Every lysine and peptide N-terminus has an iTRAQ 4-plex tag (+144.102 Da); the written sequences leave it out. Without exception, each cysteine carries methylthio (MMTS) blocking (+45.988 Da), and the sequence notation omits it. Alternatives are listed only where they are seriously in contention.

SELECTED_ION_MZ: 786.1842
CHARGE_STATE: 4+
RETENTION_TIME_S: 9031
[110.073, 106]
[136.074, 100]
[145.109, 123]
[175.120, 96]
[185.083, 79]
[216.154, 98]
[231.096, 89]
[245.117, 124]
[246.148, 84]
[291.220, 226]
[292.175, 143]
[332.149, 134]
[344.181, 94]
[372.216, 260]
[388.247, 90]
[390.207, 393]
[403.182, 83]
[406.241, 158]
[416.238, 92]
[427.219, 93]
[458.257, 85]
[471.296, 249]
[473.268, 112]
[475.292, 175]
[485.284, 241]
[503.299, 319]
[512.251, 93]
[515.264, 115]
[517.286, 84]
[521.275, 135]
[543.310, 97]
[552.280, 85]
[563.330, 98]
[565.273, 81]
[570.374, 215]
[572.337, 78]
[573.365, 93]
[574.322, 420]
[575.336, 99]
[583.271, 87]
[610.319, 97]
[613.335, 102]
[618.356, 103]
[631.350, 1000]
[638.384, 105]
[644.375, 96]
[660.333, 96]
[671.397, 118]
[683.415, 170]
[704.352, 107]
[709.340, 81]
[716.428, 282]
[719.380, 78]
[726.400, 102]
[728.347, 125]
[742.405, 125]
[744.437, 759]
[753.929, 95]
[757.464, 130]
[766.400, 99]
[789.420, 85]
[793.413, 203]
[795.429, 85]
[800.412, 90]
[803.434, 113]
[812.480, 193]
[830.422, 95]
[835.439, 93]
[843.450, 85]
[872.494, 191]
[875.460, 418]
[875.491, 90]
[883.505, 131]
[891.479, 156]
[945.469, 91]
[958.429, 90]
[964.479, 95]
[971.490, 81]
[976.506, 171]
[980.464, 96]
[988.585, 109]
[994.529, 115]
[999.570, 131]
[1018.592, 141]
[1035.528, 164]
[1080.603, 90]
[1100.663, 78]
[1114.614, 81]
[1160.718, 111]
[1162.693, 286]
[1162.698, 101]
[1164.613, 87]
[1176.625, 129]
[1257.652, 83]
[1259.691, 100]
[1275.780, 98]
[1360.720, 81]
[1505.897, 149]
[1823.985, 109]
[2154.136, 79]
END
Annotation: tag ion = 145.109, y(1) = 291.220, internal TEL = 344.181, y(6)+++ = 388.247, b(3) = 390.207, internal TTEA = 403.182, y(2) = 406.241, b(4)-H2O = 485.284, b(4) = 503.299, y(3) = 521.275, b(5) = 574.322, b(6)-H2O = 613.335, b(6) = 631.350, b(7) = 744.437, b(8) = 891.479, y(6) = 1162.698, y(7) = 1275.780, y(9) = 1505.897
First choice: ASSIAGLM[+15.9949]ITTEAMVTELPKKDDK [75%]; ASSIAGLMITTEAM[+15.9949]VTELPKKDDK [20%]
Source protein: Chaperonin GroEL (groEL, B5EN19)

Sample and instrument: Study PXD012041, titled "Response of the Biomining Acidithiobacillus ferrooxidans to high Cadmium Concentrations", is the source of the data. The sample under study is from Acidithiobacillus ferrooxidans ATCC 53993. Conditions of this sample: strain: ATCC 53993; material: cells; itraq mix: control (114), adapted to 100 mM CdSO4 (115), 60 min shock in 75 mM CdSO4 (116). Protease for the digest: trypsin. MS/MS acquired on TripleTOF 5600.